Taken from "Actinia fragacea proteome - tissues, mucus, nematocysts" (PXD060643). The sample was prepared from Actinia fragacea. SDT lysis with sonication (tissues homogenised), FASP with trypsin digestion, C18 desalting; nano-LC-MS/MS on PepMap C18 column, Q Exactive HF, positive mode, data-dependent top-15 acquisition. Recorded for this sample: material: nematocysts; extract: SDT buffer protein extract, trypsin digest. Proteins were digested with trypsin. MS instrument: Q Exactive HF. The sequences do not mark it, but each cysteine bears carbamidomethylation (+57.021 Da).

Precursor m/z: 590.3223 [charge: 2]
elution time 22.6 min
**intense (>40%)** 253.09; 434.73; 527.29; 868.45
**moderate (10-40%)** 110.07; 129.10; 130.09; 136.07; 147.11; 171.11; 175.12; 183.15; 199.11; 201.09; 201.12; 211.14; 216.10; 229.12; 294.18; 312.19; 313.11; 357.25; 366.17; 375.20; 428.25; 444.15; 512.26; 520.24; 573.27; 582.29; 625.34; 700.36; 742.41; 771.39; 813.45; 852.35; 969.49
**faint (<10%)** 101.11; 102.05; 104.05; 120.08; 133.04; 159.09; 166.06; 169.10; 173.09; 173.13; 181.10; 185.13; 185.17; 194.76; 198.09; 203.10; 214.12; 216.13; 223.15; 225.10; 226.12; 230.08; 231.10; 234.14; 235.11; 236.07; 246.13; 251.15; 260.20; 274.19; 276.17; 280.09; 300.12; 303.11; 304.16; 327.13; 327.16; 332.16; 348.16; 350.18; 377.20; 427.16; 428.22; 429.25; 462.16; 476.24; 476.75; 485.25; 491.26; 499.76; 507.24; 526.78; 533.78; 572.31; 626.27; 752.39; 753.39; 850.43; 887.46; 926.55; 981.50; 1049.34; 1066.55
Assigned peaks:
m/z 868.45: y9
m/z 434.73: y9++
m/z 129.10: y1-H2O
m/z 428.25: y4
m/z 211.14: b2
m/z 147.11: y1
m/z 700.36: y7
m/z 294.18: b3-H2O
m/z 183.15: a2
m/z 969.49: y10
m/z 312.19: b3
m/z 625.34: y6-H2O
m/z 771.39: y8
m/z 130.09: y1-NH3
m/z 753.39: y8-H2O
m/z 226.12: int(PAG)
m/z 485.25: y10++
m/z 533.78: y11++
m/z 1066.55: y11
m/z 234.14: y2
m/z 476.75: y10-NH3++
m/z 850.43: y9-H2O
m/z 327.16: int(TPAG)
m/z 752.39: b8
m/z 101.11: K immonium
m/z 476.24: y10-H2O++
m/z 216.13: y2-H2O
m/z 377.20: y8-H2O++
Hits: {"IPTPAGTNPPSK": 0.99}
Calculated monoisotopic mass: 1178.6295 Da
Precursor error: +0.4 ppm
Explained intensity: 41%
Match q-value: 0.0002
Residues whose order the peaks leave open: G6-N8